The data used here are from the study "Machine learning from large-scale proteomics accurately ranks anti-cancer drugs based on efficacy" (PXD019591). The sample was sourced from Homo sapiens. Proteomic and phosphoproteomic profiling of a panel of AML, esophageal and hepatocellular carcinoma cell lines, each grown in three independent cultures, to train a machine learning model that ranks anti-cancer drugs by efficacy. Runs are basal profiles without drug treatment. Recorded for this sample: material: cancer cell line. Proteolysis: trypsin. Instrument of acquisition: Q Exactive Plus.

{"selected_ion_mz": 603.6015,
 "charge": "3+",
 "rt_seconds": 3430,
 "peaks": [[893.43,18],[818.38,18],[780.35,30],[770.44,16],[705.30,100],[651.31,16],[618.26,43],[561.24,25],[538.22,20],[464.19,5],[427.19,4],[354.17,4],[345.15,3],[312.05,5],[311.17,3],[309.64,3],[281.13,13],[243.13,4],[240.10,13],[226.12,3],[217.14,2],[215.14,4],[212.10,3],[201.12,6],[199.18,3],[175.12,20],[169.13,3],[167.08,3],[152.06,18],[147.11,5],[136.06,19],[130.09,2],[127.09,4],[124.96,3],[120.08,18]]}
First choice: DS[Phospho]PQQLELLSGPC[Carbamidomethyl]ER
Estimated confidence: 99%
Intensity explained: 72%; Backbone bonds with an ion: 6 of 14; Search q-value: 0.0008; Protein: Interferon alpha/beta receptor 2 (IFNAR2, P48551)
Fragment matches: 175.12: y1, 201.12: int LS, 215.14: int LE-CO, 226.12: int PQ, 243.13: int LE, 281.13: y4^2+, 309.64: y5^2+, 354.17: int PQQ, 464.19: y3, 538.22: b5-H3PO4, 561.24: y4, 618.26: y5, 651.31: b6-H3PO4, 705.30: y6, 780.35: b7-H3PO4, 818.38: y7, 893.43: b8-H3PO4